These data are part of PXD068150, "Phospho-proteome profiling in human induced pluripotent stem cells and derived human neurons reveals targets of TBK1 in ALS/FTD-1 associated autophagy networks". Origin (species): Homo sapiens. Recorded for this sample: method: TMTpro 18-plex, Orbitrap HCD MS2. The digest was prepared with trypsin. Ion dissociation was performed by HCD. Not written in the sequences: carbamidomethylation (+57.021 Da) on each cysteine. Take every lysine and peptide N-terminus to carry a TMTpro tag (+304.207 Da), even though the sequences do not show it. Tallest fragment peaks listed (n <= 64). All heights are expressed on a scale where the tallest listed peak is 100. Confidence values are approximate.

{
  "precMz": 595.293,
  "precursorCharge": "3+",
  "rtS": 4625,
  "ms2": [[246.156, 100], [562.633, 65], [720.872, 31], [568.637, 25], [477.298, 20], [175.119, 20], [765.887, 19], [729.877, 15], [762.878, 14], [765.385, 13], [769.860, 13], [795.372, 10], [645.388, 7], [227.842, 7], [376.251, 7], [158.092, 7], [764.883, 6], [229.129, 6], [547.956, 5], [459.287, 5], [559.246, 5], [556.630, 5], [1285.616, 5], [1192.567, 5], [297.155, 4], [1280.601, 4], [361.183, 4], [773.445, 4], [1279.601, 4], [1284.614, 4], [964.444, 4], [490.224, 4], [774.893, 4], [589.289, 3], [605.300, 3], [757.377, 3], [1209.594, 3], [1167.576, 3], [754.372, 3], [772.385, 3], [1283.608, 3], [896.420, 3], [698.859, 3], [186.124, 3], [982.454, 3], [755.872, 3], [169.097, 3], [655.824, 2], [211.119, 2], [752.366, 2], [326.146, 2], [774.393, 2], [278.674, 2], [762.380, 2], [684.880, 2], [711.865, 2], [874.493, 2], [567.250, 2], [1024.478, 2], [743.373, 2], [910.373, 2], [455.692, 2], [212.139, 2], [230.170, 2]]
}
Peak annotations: 175.119 y1+; 246.156 y2+; 361.183 y3+; 490.224 y4+; 910.373 y7+; 455.692 y7++; 376.251 b1+; 477.298 b2+; 645.388 b4+; 773.445 b5+; 874.493 b6+; 769.860 b11++; 158.092 y1-NH3+; 229.129 y2-NH3+; 559.246 y5-H3PO4+; 1209.594 y11-H3PO4+; 605.300 y11-H3PO4++; 655.824 y12-H3PO4++; 459.287 b2-H2O+; 720.872 b11-H3PO4++; 562.633 precursor-H3PO4+++; 589.289 precursor-H2O+++; 169.097 internal PA; 297.155 internal PAQ
Match: ATPAQTPRS[Phospho]EDAR
Match probability: 0.99
Modifications: phosphorylation on S9
Calculated mass: 1782.8586 Da
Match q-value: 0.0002
Source protein: DNA replication licensing factor MCM4 (MCM4, P33991)
Residues: 18-30
Taxon: Homo sapiens
Order not shown by the fragments: P3-A4, P7-S9